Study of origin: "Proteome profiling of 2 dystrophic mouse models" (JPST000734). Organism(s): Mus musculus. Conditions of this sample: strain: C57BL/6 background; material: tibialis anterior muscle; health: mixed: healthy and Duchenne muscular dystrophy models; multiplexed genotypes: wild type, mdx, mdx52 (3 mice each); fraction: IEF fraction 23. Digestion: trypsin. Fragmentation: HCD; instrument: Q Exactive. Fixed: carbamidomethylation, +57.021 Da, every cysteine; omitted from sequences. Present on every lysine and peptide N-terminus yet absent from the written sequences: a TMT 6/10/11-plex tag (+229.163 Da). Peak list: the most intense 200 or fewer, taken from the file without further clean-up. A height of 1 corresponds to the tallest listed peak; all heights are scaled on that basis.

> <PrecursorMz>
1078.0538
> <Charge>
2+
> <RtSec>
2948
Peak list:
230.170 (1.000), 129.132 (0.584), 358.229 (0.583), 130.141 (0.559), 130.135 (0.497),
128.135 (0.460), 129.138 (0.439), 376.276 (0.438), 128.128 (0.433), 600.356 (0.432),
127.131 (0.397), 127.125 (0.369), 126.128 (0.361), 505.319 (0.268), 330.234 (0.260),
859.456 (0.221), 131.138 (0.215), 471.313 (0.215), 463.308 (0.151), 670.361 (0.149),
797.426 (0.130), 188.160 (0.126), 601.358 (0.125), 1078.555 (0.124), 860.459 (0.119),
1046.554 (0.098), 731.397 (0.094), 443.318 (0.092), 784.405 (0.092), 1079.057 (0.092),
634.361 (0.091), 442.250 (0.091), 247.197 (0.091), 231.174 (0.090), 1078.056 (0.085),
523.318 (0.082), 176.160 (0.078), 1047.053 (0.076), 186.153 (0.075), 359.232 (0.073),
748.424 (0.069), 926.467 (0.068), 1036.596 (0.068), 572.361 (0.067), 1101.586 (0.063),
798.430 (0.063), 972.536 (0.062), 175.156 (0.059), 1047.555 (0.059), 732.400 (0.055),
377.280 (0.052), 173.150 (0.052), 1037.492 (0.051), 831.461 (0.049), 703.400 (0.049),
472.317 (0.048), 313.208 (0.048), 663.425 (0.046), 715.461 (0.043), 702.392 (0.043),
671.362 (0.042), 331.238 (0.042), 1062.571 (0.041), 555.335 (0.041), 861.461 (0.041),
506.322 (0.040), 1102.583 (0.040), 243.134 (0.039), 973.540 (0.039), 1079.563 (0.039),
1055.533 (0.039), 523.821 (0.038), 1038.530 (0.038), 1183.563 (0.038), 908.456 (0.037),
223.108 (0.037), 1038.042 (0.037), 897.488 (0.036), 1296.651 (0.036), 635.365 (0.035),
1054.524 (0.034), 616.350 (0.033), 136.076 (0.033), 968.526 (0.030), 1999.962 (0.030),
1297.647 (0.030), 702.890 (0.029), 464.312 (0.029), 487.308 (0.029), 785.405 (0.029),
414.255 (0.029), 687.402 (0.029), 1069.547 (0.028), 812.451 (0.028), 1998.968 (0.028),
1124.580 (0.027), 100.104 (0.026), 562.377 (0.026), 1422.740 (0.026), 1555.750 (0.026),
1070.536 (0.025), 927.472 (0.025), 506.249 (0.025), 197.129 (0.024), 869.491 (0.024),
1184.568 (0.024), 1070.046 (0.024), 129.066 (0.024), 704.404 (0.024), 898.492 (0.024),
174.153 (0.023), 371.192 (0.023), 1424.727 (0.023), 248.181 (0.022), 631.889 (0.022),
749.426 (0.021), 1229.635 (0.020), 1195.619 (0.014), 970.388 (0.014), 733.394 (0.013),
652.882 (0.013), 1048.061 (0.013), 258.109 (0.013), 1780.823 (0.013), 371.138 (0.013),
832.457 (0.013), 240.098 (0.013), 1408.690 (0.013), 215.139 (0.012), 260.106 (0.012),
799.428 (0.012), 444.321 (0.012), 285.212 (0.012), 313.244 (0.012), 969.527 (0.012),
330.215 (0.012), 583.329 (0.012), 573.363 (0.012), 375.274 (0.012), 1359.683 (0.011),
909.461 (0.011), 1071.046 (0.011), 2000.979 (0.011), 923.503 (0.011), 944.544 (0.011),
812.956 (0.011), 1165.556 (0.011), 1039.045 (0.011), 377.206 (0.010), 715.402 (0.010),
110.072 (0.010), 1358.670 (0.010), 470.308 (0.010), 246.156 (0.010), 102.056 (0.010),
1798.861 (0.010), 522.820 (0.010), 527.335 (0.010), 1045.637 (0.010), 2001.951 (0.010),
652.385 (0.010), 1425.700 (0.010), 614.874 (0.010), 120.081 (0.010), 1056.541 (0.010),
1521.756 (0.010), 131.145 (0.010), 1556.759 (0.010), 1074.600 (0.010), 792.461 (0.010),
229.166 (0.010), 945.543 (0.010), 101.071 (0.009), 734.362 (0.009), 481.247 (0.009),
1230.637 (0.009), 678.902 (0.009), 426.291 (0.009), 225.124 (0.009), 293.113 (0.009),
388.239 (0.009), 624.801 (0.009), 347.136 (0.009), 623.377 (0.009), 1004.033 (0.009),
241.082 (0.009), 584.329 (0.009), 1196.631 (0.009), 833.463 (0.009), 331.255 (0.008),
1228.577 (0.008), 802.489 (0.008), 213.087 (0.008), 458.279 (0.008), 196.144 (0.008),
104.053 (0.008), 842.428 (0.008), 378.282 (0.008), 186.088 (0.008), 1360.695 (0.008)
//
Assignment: QLEMQLEQEYEEK
Conf.: high, 99%
PTMs: only the fixed ones
Molecular formula: C88[13C]8H153N19[15N]2O32S
Calculated monoisotopic mass: 2154.0920 Da
Precursor mass error: +0.5 ppm
Explained intensity: 77%
Bond coverage: 12 of 12
Protein's organism: Mus musculus
Measured neutral mass: 2154.093 Da
Fragment matches: 376.276 y1, 505.319 y2, 634.361 y3, 797.426 y4, 926.467 y5, 1054.524 y6, 1183.563 y7, 1296.651 y8, 1555.750 y10, 358.229 b1, 471.313 b2, 600.356 b3, 731.397 b4, 859.456 b5, 972.536 b6, 1101.586 b7, 1229.635 b8, 1521.756 b10, 487.308 y2-H2O, 616.350 y3-H2O, 908.456 y5-H2O, 1037.492 y6-NH3, 1165.556 y7-H2O, 583.329 b3-NH3, 842.428 b5-NH3, 330.234 a1, 443.318 a2, 572.361 a3, 703.400 a4, 831.461 a5, 944.544 a6, 1069.547 p-NH3 2+, 1078.056 p 2+, 215.139 int(LE-CO), 225.124 int(LE-H2O), 240.098 int(EQ-H2O), 243.134 int(LE), 258.109 int(EQ), 260.106 int(MQ), 293.113 int(EY), 371.192 int(QLE), 101.071 imm. Q, 102.056 imm. E, 104.053 imm. M, 136.076 imm. Y, 230.170 whole tag, 126.128 reporter, 127.125 reporter, 127.131 reporter, 128.128 reporter, 128.135 reporter, 129.132 reporter, 129.138 reporter, 130.135 reporter, 130.141 reporter, 131.138 reporter, 131.145 reporter, 231.174 whole tag M+1, 331.238 a1 M+1, 359.232 b1 M+1, 377.280 y1 M+1, 378.282 y1 M+2, 444.321 a2 M+1, 472.317 b2 M+1, 506.322 y2 M+1, 573.363 a3 M+1, 584.329 b3-NH3 M+1, 601.358 b3 M+1, 635.365 y3 M+1, 704.404 a4 M+1, 732.400 b4 M+1, 798.430 y4 M+1, 799.428 y4 M+2, 832.457 a5 M+1, 833.463 a5 M+2, 860.459 b5 M+1, 861.461 b5 M+2, 909.461 y5-H2O M+1, 927.472 y5 M+1, 945.543 a6 M+1, 973.540 b6 M+1, 1055.533 y6 M+1, 1056.541 y6 M+2, 1070.046 p-NH3 2+ M+1, 1078.555 p 2+ M+1, 1079.057 p 2+ M+2, 1079.563 p 2+ M+3, 1102.583 b7 M+1, 1184.568 y7 M+1, 1230.637 b8 M+1, 1297.647 y8 M+1, 1556.759 y10 M+1